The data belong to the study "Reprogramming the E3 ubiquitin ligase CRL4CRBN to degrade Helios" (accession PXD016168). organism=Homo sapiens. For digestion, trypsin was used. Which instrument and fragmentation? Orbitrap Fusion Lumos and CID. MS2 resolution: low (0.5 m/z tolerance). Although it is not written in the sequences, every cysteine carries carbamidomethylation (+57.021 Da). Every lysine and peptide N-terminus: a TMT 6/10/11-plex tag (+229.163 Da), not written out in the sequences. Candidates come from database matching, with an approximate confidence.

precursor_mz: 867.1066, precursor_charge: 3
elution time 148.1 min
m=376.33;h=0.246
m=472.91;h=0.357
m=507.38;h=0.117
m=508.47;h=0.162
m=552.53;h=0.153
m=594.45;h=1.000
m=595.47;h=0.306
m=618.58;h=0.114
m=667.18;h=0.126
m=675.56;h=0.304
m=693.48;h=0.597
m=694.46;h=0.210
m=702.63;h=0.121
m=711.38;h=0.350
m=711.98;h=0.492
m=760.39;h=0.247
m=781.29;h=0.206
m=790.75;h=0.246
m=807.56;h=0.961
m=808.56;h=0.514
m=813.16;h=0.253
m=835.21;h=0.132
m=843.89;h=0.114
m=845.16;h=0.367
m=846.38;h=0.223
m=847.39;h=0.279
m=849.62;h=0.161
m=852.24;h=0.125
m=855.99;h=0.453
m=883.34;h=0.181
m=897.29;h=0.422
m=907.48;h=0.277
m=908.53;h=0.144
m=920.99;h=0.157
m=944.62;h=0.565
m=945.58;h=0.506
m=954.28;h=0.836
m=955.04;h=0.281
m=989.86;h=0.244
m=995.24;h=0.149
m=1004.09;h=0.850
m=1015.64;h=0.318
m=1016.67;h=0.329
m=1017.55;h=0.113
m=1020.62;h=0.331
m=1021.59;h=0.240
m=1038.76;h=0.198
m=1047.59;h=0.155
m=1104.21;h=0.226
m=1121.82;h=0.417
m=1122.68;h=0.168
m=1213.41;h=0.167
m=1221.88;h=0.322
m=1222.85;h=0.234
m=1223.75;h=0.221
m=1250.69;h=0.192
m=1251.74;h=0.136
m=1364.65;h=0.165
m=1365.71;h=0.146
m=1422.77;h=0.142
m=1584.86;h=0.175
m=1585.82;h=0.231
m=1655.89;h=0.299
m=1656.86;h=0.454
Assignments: 376.33 y(1) +K, 507.38 y(2) +M, 594.45 y(3) +S, 693.48 y(4) +V, 807.56 y(5) +N, 944.62 y(6) +H, 472.91 y(6)^2, 1015.64 y(7) +A, 508.47 y(7)^2, 618.58 y(9)^2 +GY, 675.56 y(10)^2 +N, 790.75 y(12)^2 +TE, 847.39 y(13)^2 +L, 1121.82 y(17)^2, 760.39 b(4), 907.48 b(5) +F, 1020.62 b(6) +L, 1250.69 b(8) +TE, 1364.65 b(9) +N, 711.38 b(10)^2 +G, 1584.86 b(11) +Y, 1655.89 b(12) +A, 897.29 b(13)^2 +H, 954.28 b(14)^2 +N, 702.63 b(10)-H2O^2, 595.47 y(3) isotope, 694.46 y(4) isotope, 808.56 y(5) isotope, 908.53 b(5) isotope, 1021.59 b(6) isotope, 1251.74 b(8) isotope, 1365.71 b(9) isotope
Assignment: QLCEFLTENGYAHNVSMK (99%)
Modified residues: only the fixed ones; Chemical formula: C108[13C]8H181N27[15N]2O34S2; Explained intensity: 57%; From protein: Kinetochore protein NDC80 homolog (NDC80, O14777); Taxon: Homo sapiens; Observed mass: 2598.298 Da; Residues whose order the peaks leave open: L2-E4, T7-E8